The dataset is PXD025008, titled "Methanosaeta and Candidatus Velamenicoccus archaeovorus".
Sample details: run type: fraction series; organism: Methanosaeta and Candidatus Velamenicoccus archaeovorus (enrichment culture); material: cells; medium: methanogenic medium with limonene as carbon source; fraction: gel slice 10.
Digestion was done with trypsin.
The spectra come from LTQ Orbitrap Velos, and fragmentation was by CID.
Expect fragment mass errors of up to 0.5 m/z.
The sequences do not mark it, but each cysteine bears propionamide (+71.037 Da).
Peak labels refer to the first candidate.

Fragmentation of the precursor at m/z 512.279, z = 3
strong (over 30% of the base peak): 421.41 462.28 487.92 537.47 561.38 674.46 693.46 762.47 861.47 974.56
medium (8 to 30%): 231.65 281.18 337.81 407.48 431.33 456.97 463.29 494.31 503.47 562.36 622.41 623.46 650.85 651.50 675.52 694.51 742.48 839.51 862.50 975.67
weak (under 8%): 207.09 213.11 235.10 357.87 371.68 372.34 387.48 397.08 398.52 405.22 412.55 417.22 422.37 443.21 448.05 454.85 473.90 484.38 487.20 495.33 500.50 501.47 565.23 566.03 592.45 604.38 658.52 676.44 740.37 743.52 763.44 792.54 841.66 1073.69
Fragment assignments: 462.28 y4, 561.38 y5, 861.47 b8, 674.46 y6, 487.92 b9^2+, 537.47 b10^2+, 974.56 b9, 762.47 b7, 622.41 y11^2+, 337.81 y6^2+, 675.52 y6 iso1, 431.33 b8^2+, 862.50 b8 iso1, 463.29 y4 iso1, 975.67 b9 iso1, 650.85 y12^2+, 281.18 y5^2+, 562.36 y5 iso1, 231.65 y4^2+, 387.48 y7^2+, 566.03 y10^2+, 405.22 b4, 235.10 b2, 763.44 b7 iso1, 1073.69 b10, 207.09 a2
ID: AYGLIDEVIVPAM[Oxidation]K (99%)
Modifications: oxidation on M13
Monoisotopic mass: 1533.8113 Da
Cleavages seen: 7 of 13
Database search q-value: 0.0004
Neutral mass: 1533.815 Da
Residues the ladder does not order: A1-Y2, I5-E7, P11-K14